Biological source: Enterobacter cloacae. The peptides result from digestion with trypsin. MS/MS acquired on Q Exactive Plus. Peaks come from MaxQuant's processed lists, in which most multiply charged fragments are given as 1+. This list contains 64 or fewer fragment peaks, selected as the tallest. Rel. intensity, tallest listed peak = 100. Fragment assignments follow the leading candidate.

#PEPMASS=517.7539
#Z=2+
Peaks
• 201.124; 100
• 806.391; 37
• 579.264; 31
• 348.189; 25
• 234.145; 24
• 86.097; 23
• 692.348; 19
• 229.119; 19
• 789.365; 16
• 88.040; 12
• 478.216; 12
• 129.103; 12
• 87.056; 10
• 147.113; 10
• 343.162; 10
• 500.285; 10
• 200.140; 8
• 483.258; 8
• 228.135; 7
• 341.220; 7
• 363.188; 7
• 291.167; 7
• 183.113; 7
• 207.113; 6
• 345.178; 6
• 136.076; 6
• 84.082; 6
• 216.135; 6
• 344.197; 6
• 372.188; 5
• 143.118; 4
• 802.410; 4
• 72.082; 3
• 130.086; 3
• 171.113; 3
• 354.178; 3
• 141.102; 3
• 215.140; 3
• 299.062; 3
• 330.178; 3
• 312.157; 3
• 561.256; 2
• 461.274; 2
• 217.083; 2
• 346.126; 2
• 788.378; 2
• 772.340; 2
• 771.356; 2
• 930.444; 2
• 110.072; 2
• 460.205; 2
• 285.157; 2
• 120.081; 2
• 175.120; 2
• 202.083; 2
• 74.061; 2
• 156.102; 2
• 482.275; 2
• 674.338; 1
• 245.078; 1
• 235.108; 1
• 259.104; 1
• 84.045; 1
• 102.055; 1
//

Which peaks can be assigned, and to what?
a2: 201.124
y7: 806.391
y5: 579.264
y2: 234.145
immonium L/I: 86.097
y6: 692.348
b2: 229.119
y7-NH3: 789.365
a1: 88.040
y4: 478.216
y1-H2O: 129.103
immonium N: 87.056
y1: 147.113
b3: 343.162
internal-LN-CO: 200.140
internal-LN: 228.135
internal-LNL: 341.220
y3: 363.188
y3-H2O: 345.178
immonium K-NH3: 84.082
y2-H2O: 216.135
y1-NH3: 130.086
internal-LT: 215.140
y5-H2O: 561.256
internal-TD: 217.083
internal-TDE: 346.126
y7-H2O: 788.378
y4-H2O: 460.205
immonium T: 74.061
y6-H2O: 674.338
internal-DE: 245.078
immonium E-H2O: 84.045
immonium E: 102.055

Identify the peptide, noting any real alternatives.
DLNLTDESK, probability 99%

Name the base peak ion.
The signal at m/z 201.124 corresponds to a2, namely the first 2 residues (DL), charge 1+, minus CO.

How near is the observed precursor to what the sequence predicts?
The calculated value is m/z 517.7537, and the resulting error is +0.5 ppm.

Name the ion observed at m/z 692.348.
The ion observed at m/z 692.348 is y6. It represents the last 6 residues (LTDESK), charge 1+.

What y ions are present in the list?
y1, y2, y3, y4, y5, y6 and y7.